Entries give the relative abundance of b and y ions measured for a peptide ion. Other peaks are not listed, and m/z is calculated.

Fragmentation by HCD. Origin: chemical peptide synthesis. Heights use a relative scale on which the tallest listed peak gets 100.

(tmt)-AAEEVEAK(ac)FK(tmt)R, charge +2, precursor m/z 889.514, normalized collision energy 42
175.119	84	y1
301.207	100	b1
372.244	51	b2
460.798	5	y5²⁺
501.287	59	b3
532.377	13	y2
630.330	71	b4
679.445	10	y3
729.398	27	b5
802.458	5	b10²⁺
858.441	33	b6
920.588	26	y5
929.478	21	b7
1049.630	10	y6
1099.583	13	b8
1148.699	14	y7
1246.652	3	b9
1277.741	11	y8
1406.784	5	y9
1477.821	11	y10
1603.910	15	b10

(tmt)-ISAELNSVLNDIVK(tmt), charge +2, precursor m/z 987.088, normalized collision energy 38
343.254	53	b1
376.276	100	y1
430.286	37	b2
475.344	47	y2
501.323	24	b3
588.428	64	y3
630.366	74	b4
703.455	17	y4
743.450	30	b5
817.498	24	y5
857.493	27	b6
930.582	29	y6
944.525	31	b7
1029.651	7	y7
1043.593	23	b8
1116.683	13	y8
1156.677	14	b9
1230.725	13	y9
1270.720	7	b10
1343.810	7	y10
1385.747	20	b11
1472.852	3	y11
1498.831	6	b12
1543.889	3	y12
1597.900	3	b13
1630.921	7	y13

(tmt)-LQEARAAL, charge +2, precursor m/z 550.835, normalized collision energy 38
132.102	33	y1
203.139	32	y2
274.176	4	y3
343.254	53	b1
414.250	95	b5²⁺
430.277	7	y4
449.769	20	b6²⁺
471.313	58	b2
485.288	26	b7²⁺
501.314	100	y5
600.355	81	b3
630.357	9	y6
671.393	22	b4
758.416	30	y7

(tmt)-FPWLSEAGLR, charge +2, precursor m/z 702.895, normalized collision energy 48
175.119	100	y1
288.203	7	y2
345.224	13	y3
377.239	86	b1
416.262	61	y4
466.253	10	y8²⁺
474.291	11	b2
545.304	7	y5
660.371	27	b3
745.420	12	y7
773.455	6	b4
860.487	4	b5
931.500	5	y8
989.529	2	b6
1028.552	17	y9
1060.567	1	b7

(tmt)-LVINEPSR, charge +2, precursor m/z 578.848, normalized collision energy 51
175.119	80	y1
262.151	5	y2
343.254	100	b1
359.204	52	y3
442.323	84	b2
488.246	3	y4
555.407	28	b3
602.289	4	y5
669.450	17	b4
715.373	4	y6
798.492	2	b5
814.442	3	y7

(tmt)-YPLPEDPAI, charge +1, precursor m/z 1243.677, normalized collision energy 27
300.192	4	y3
393.234	20	b1
415.219	1	y4
490.286	3	b2
603.370	37	b3
641.314	18	y6
829.466	10	b5
851.451	29	y8
944.493	100	b6
1112.583	5	b8

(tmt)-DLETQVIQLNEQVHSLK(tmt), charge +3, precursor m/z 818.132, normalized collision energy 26
357.229	67	y4²⁺
376.276	33	y1
576.392	67	y3
713.451	100	y4
915.498	67	b6
939.002	33	b14²⁺
1028.583	33	b7

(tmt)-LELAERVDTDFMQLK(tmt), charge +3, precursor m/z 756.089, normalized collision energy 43
343.254	33	b1
376.276	100	y1
471.285	23	b6²⁺
472.297	48	b2
489.360	46	y2
520.819	2	b7²⁺
578.332	44	b8²⁺
585.381	32	b3
617.418	22	y3
628.856	3	b9²⁺
656.418	34	b4
686.370	53	b10²⁺
741.403	6	y10²⁺
748.459	13	y4
759.904	7	b11²⁺
785.461	18	b5
825.424	8	b12²⁺
841.443	2	y12²⁺
889.453	7	b13²⁺
895.527	18	y5
897.985	3	y13²⁺
945.995	2	b14²⁺
962.506	2	y14²⁺
1010.554	4	y6
1111.602	5	y7
1155.657	3	b8
1226.629	3	y8
1325.697	2	y9
1371.732	5	b10

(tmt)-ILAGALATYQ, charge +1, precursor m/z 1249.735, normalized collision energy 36
147.076	4	y1
310.140	5	y2
343.254	63	b1
456.338	56	b2
527.375	40	b3
584.397	73	b4
655.434	100	b5
768.518	57	b6
839.555	34	b7
940.603	10	b8

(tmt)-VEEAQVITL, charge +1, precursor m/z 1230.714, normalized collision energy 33
329.239	14	b1
458.281	17	b2
587.324	31	b3
658.361	36	b4
786.419	100	b5
885.488	80	b6
998.572	42	b7
1099.620	10	b8

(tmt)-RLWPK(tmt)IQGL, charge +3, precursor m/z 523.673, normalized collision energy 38
132.102	62	y1
159.095	39	imm(W)
189.123	44	y2
193.639	44	b1²⁺
250.181	19	b2²⁺
317.182	23	y3
343.221	30	b3²⁺
386.271	58	b1
391.747	12	b4²⁺
442.792	8	y6²⁺
499.355	17	b2
570.376	100	b5²⁺
626.918	69	b6²⁺
685.435	33	b3
690.948	45	b7²⁺
719.458	17	b8²⁺
782.487	12	b4
787.524	8	y5
884.577	44	y6
1070.656	9	y7

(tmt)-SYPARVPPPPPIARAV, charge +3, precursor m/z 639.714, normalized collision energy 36
118.086	1	y1
189.123	3	y2
313.703	1	y6²⁺
317.202	5	b1
362.229	7	y7²⁺
402.732	100	b5²⁺
410.756	10	y8²⁺
416.262	1	y4
452.266	33	b6²⁺
459.282	10	y9²⁺
480.266	13	b2
500.793	11	b7²⁺
507.808	11	y10²⁺
549.319	13	b8²⁺
597.845	11	b9²⁺
626.398	4	y6
646.372	3	b10²⁺
648.355	4	b4
719.438	3	y14²⁺
723.451	7	y7
751.440	3	b12²⁺
786.959	2	b13²⁺
800.970	2	y15²⁺
804.457	2	b5
820.504	8	y8
917.557	7	y9
1014.609	16	y10
1113.678	3	y11